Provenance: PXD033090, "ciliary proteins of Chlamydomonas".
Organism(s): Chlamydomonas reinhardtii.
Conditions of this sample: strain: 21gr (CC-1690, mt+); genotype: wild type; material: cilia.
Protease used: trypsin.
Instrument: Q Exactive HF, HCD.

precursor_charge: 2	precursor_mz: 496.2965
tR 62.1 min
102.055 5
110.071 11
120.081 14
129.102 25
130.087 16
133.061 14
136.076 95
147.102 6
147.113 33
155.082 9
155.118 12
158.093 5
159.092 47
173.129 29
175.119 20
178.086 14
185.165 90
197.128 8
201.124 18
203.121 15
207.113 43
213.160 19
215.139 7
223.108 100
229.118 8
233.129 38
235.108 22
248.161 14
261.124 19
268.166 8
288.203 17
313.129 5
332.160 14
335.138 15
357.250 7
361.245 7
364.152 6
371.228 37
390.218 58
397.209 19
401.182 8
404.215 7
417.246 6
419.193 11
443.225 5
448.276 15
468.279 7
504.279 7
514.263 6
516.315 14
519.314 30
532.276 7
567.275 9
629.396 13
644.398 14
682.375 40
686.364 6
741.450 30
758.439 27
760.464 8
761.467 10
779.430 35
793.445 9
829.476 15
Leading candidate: LVPYASLTK - secure, 99%
Modifications: none | Elemental formula: C47H78N10O13 | Calculated monoisotopic mass: 990.5750 Da | Organism: Chlamydomonas reinhardtii | Precursor neutral mass: 990.578 Da | Stretches of unproven order: L1-V2
Assignments: 129.102: y1-18, 130.087: y1-17, 136.076: imm Y, 147.113: y1, 185.165: a2, 213.160: b2, 248.161: y2, 332.160: internal-PYA, 361.245: y3, 390.218: y7^2+, 419.193: internal-PYAS, 448.276: y4, 519.314: y5, 532.276: internal-PYASL, 682.375: y6, 779.430: y7
Likely co-fragmented peptide: YAEIVEIR (2+, m/z 496.78): 175.119: y1, 235.108: b2, 288.203: y2, 364.152: b3, 417.246: y3, 516.315: y4, 629.396: y5, 758.439: y6, 829.476: y7